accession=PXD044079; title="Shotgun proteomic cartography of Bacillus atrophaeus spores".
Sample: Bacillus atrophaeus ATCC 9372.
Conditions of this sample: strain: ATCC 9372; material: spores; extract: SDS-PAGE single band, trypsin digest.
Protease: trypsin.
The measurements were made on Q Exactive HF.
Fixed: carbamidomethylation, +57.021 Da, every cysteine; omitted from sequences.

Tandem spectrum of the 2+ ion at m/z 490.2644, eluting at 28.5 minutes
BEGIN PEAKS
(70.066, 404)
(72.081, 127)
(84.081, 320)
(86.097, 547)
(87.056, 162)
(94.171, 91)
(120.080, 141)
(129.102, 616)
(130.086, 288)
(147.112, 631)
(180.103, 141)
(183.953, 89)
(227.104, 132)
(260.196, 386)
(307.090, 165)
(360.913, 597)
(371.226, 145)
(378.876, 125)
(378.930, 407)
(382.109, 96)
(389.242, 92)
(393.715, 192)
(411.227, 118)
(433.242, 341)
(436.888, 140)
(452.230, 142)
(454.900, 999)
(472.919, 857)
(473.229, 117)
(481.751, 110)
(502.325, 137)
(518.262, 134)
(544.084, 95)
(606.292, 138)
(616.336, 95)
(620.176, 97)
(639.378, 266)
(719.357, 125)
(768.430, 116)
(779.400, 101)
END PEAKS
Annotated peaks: 147.11 y1, 260.20 y2, 389.24 y3, 502.33 y4, 639.38 y5, 768.43 y6, 433.24 y7 2+, 129.10 y1-H2O, 130.09 y1-NH3, 371.23 y3-H2O, 87.06 a1, 481.75 parent-NH3 2+, 606.29 internal-PEHIE, 70.07 imm P, 84.08 imm K-NH3, 86.10 imm L/I
Leading candidate: NPEHIEIK, very high, 99%
Modifications: none | Calculated mass: 978.5134 Da | Precursor mass error: +0.8 ppm | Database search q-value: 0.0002 | Species: Bacillus atrophaeus | Neutral mass: 978.514 Da